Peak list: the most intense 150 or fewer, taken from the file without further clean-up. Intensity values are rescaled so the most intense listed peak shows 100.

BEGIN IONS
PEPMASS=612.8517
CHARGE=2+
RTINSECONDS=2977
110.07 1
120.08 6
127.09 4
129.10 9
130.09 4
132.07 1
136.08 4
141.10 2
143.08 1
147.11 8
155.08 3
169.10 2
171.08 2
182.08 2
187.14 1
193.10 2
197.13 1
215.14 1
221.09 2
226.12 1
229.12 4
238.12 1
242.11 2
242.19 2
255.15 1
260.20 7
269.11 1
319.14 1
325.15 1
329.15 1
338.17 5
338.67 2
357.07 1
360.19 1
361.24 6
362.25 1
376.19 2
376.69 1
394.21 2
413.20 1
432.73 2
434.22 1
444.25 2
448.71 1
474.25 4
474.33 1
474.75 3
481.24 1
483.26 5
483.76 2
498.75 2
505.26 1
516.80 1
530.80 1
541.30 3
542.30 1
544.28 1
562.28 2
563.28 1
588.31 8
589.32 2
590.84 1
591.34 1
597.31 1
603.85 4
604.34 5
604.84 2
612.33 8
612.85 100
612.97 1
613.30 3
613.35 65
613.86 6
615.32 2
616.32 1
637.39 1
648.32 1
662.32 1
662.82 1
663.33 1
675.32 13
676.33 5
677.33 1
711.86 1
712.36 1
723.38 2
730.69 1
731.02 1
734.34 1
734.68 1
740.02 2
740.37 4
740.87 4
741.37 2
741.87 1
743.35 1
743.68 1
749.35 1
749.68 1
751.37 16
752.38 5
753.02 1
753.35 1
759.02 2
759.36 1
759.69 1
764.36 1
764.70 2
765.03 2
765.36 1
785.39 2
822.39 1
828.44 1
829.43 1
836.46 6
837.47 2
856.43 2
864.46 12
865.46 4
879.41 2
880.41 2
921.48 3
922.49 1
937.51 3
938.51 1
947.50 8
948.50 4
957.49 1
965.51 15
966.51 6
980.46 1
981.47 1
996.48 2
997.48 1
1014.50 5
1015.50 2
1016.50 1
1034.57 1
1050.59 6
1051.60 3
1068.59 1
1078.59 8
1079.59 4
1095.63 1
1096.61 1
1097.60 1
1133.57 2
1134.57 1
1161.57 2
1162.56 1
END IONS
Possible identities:
1. RTSGSVYITLK [99%]
Molecular formula: C54H93N15O17 | Precursor error: +1.2 ppm | Intensity explained: 67% | Bond coverage: 6 of 10 | Source protein: Signal recognition particle 14 kDa protein (SRP14, P37108) | Neutral mass: 1223.689 Da
Annotation: 147.11 (y1); 260.20 (y2); 361.24 (y3); 474.33 (y4); 637.39 (y5); 1068.59 (y10); 588.31 (b6); 751.37 (b7); 376.19 (b7++); 864.46 (b8); 432.73 (b8++); 965.51 (b9); 483.26 (b9++); 1078.59 (b10); 129.10 (y1-H2O); 130.09 (y1-NH3); 242.19 (y2-H2O); 734.34 (b7-NH3); 947.50 (b9-H2O); 474.25 (b9-H2O++); 530.80 (b10-H2O++); 723.38 (a7); 836.46 (a8); 937.51 (a9); 1050.59 (a10); 603.85 (prec-H2O++); 604.34 (prec-NH3++); 612.85 (prec++); 187.14 (int(IT-CO)); 197.13 (int(IT-H2O)); 215.14 (int(IT)); 136.08 (immonium Y); 362.25 (y3 13C); 376.69 (b7++ 13C); 474.75 (b9-H2O++ 13C); 483.76 (b9++ 13C); 589.32 (b6 13C); 604.84 (prec-NH3++ 13C); 613.35 (prec++ 13C); 613.86 (prec++ 13C2); 752.38 (b7 13C); 837.47 (a8 13C); 865.46 (b8 13C); 938.51 (a9 13C); 948.50 (b9-H2O 13C); 966.51 (b9 13C); 1051.60 (a10 13C); 1079.59 (b10 13C)

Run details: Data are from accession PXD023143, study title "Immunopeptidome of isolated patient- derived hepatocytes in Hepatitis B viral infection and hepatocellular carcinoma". The sample originates from Homo sapiens. Sample conditions: extract: HLA-I bound peptides (immunoprecipitation). Was there a digestion step? No, the peptides were measured without protease treatment. The instrument in this experiment was Orbitrap Fusion Lumos; ions were fragmented by HCD.